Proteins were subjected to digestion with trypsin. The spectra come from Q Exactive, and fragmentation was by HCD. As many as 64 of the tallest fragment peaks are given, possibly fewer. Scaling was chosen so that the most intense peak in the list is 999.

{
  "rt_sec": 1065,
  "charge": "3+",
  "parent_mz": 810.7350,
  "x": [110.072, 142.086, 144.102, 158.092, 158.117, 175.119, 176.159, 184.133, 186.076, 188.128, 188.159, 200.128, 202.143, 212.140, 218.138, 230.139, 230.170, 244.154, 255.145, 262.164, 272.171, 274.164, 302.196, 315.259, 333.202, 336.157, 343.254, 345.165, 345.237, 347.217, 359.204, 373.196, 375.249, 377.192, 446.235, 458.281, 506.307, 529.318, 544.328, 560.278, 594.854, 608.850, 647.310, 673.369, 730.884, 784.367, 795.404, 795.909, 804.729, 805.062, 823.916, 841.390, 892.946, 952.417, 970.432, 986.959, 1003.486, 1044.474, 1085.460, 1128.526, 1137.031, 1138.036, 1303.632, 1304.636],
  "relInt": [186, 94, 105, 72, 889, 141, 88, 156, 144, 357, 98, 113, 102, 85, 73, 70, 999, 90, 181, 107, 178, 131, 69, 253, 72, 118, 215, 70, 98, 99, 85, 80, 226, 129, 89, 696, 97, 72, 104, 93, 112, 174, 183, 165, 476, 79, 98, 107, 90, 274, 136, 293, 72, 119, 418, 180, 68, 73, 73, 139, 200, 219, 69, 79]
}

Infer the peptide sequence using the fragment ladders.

Taking the precursor at m/z 810.7350 with its charge of 3+, we get a neutral mass of 2429.183 Da.

y ions read from the C-terminal end; the starting point is water plus a proton (19.018):
y1 175.119: +156.101 = R
y2 272.171: +97.052 = P
y3 359.204: +87.033 = S
y4 446.235: +87.031 = S
y5 560.278: +114.043 = N
y6 647.310: +87.032 = S
y7 784.367: +137.057 = H
y8 841.390: +57.023 = G
y9 970.432: +129.042 = E
y10 1085.460: +115.028 = D
Spacing between the final y ion and MH+: 1344.73 = a stretch of undetermined residues

b ladder as read from the N-terminus, with a proton (1.007) as the base:
b1 343.254: +342.247 = L/I with the terminal +229.16
b2 458.281: +115.027 = D
b3 529.318: +71.037 = A

Joining the ladders at b 529.318 and y 1085.460: 816.42 = a stretch of undetermined residues

Combined: [TMT6plex]-LDA[816.42 Da]DEGHSNSSPR. These steps give only the mass of each gap. Read L as L or I.

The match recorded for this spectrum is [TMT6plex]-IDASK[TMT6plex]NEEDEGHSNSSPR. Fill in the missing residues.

816.42 Da is SK[TMT6plex]NEE, whose residues add up to 816.418.
Its calculated mass is 2429.182 Da, and the precursor gives 2429.183.

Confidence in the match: 0.99
Matched peaks: 110.072 -> H immonium | 158.092 -> y1-NH3 | 175.119 -> y1 | 230.170 -> whole tag | 255.145 -> y2-NH3 | 272.171 -> y2 | 315.259 -> a1 | 343.254 -> b1 | 359.204 -> y3 | 446.235 -> y4 | 458.281 -> b2 | 529.318 -> b3 | 544.328 -> b6++ | 560.278 -> y5 | 608.850 -> b7++ | 647.310 -> y6 | 673.369 -> b8++ | 730.884 -> b9++ | 784.367 -> y7 | 795.404 -> b10++ | 795.909 -> b10++ iso1 | 804.729 -> p-H2O+++ | 805.062 -> p-NH3+++ | 823.916 -> b11++ | 841.390 -> y8 | 952.417 -> y9-H2O | 970.432 -> y9 | 986.959 -> y16++ | 1044.474 -> y17++ | 1085.460 -> y10